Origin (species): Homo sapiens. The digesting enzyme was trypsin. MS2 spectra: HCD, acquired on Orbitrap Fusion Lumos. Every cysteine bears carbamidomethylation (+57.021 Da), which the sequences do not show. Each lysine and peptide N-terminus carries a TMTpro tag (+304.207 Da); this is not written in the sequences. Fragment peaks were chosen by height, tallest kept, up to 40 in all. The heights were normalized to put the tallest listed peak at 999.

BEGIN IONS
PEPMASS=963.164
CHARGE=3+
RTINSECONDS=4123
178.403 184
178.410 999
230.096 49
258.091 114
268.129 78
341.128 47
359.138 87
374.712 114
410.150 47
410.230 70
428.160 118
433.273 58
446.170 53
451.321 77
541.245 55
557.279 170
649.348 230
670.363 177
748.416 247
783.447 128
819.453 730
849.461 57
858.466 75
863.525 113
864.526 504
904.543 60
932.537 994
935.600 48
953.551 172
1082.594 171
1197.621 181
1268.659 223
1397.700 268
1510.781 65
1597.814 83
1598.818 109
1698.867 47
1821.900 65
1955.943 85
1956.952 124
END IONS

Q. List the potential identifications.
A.
- QSEVALPCTSIEADEGLIIGTHSR (99%)

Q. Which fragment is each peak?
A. 230.096 is internal PC-CO; 258.091 is internal PC; 341.128 is internal PCT-H2O; 359.138 is internal PCT; 433.273 is b1; 446.170 is internal PCTS; 557.279 is y5; 649.348 is b3; 670.363 is y6; 748.416 is b4; 783.447 is y7; 819.453 is b5; 904.543 is a6; 932.537 is b6; 953.551 is y9; 1082.594 is y10; 1197.621 is y11; 1268.659 is y12; 1397.700 is y13; 1510.781 is y14; 1597.814 is y15; 1598.818 is y15 M+1; 1698.867 is y16; 1955.943 is y18; 1956.952 is y18 M+1

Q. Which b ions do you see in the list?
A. b1, b3, b4, b5 and b6.

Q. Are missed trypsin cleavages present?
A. None were missed.